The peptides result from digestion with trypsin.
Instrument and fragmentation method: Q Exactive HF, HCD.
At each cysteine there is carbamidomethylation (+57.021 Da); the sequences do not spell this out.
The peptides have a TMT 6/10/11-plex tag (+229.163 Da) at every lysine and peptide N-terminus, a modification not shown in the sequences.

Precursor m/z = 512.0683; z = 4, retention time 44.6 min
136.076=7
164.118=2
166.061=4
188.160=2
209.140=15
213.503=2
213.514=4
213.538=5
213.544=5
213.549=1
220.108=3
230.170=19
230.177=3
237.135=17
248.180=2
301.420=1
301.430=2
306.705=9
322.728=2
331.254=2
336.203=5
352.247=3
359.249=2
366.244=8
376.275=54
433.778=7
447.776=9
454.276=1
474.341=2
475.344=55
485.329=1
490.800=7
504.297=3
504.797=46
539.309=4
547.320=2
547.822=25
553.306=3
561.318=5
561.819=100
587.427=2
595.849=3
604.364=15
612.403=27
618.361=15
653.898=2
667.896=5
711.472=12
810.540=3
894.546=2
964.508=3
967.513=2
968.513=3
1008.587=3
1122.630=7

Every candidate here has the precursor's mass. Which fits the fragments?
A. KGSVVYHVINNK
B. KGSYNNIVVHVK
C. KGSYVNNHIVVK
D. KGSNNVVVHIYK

Answer: B
Matched b and y ions stand at 5 for A, 17 for B, 7 for C and 4 for D.

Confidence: high, 99%
Fragment matches: 561.819 b6 2+, 475.344 y2, 376.275 y1, 504.797 b5 2+, 612.403 y3, 230.170 intact tag, 237.135 internal-VH, 618.361 b7 2+, 209.140 internal-VH-CO, 711.472 y4, 447.776 b4 2+, 306.705 y3 2+, 366.244 b3 2+, 1122.630 b6, 136.076 imm Y, 667.896 b8 2+, 336.203 internal-VVH, 553.306 b6-NH3 2+, 1008.587 b5, 810.540 y5, 359.249 y1-NH3, 587.427 b1, 894.546 b4, 322.728 b2 2+